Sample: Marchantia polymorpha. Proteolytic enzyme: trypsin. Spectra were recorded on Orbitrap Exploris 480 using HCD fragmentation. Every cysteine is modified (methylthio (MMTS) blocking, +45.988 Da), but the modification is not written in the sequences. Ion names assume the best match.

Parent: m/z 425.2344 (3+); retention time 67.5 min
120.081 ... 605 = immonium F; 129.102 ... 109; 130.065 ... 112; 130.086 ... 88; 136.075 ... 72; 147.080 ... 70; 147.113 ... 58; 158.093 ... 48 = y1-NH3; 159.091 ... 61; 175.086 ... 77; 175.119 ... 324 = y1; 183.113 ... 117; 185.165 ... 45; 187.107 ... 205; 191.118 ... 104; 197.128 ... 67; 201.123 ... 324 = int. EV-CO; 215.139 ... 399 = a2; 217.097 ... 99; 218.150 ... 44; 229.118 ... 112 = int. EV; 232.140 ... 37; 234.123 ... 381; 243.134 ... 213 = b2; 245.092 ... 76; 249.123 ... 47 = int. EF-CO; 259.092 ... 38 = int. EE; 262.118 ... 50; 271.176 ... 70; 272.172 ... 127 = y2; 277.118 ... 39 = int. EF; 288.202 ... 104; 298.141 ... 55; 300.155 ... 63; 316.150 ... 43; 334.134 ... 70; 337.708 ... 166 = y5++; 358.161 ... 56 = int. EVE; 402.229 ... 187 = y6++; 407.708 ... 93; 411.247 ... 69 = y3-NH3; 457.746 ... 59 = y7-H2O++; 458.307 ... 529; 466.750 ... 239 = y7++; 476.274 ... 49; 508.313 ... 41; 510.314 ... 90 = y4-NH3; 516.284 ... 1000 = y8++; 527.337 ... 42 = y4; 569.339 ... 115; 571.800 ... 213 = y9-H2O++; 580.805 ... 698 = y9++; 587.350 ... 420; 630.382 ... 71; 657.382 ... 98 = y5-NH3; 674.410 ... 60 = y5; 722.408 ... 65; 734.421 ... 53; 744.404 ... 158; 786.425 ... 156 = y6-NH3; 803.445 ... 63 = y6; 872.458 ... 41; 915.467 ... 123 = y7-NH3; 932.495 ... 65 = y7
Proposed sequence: LEVEEFVRPR [0.99]
Modified residues: none
Molecular formula: C57H92N16O17
Calculated mass: 1272.6826 Da